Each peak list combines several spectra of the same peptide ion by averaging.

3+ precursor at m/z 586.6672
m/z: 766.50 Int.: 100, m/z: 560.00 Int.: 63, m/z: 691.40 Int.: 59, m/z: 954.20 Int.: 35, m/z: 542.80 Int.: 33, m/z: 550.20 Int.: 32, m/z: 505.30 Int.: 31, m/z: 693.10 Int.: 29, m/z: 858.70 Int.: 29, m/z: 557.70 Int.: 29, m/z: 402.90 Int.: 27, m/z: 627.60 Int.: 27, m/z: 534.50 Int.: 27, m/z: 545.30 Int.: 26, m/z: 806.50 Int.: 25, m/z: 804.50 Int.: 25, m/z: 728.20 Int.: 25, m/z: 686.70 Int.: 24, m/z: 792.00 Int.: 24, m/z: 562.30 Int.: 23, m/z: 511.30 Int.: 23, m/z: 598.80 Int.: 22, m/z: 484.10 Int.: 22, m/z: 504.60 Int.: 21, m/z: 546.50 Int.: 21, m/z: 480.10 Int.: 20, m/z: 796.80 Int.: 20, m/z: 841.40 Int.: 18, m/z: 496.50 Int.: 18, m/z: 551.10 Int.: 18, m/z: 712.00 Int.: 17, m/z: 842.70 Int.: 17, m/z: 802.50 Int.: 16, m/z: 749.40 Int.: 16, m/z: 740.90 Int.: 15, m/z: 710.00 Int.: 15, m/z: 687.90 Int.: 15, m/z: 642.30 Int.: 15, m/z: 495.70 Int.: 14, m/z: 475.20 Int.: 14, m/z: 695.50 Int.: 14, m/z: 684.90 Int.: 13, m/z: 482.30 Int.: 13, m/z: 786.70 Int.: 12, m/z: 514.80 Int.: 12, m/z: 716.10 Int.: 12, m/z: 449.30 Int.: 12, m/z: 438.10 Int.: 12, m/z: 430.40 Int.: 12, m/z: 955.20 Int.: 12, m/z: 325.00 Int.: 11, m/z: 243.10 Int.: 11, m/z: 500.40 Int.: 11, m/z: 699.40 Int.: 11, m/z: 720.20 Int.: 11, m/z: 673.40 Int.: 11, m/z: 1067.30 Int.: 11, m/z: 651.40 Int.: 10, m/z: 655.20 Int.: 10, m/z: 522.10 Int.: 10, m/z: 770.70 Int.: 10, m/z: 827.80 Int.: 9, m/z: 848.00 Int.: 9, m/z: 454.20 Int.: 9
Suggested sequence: ILPC(+57.02)FPLIIESGSALK (prob. 0.99)
Chemical formula: C82H136N18O22S
Calculated monoisotopic mass: 1756.9797 Da
Bond coverage: 9 of 15
Source protein: THO complex subunit 2 (tho2, Q09779)
Residues: 1238-1253
Species: Schizosaccharomyces pombe
Stretches of unproven order: P3-C4, F5-P6, G12-L15
Ion assignments: {"y14++": 766.50, "y7": 691.40, "y8++": 402.90, "b9++": 534.50, "b15++": 806.50, "y8": 804.50, "b6": 728.20, "y6": 562.30, "b10++": 598.80, "b4": 484.10, "b7": 841.40, "b11++": 642.30, "y5": 475.20}

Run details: The analysed material came from Schizosaccharomyces pombe. Peptide fragmentation: CID. The fragment scans are low resolution (about ±0.5 m/z).